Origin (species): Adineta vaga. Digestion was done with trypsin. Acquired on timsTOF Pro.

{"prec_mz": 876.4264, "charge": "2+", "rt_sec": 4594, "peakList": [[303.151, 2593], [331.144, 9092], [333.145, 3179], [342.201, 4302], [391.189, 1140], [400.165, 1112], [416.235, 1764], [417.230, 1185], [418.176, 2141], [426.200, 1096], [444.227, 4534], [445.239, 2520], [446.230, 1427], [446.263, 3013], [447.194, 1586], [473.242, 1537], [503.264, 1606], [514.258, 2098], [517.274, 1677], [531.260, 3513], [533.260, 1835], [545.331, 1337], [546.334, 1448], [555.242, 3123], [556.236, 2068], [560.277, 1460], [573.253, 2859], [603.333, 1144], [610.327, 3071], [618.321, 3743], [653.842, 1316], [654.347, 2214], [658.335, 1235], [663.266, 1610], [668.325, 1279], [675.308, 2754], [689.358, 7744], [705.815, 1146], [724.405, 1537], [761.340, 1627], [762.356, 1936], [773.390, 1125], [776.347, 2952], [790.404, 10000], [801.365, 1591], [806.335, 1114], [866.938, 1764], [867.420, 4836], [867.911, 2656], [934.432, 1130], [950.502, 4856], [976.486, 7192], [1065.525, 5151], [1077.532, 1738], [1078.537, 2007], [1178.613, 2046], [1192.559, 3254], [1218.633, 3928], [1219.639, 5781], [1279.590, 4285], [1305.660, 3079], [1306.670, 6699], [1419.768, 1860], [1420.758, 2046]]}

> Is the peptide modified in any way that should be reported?
No, there is none to report.

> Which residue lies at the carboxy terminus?
It is arginine (R).

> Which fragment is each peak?
517.274 is y5, 618.321 is y6, 689.358 is y7, 790.404 is y8, 976.486 is y9, 1077.532 is y10, 1192.559 is y11, 1279.590 is y12, 705.815 is y13^2+, 762.356 is y14^2+, 342.201 is b3, 473.242 is b4, 560.277 is b5, 675.308 is b6, 776.347 is b7, 867.420 is precursor-18^2+, 867.911 is precursor-17^2+, 1078.537 is y10 isotope

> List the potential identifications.
LDLMSDTWTATDGLGR (prob. 0.99)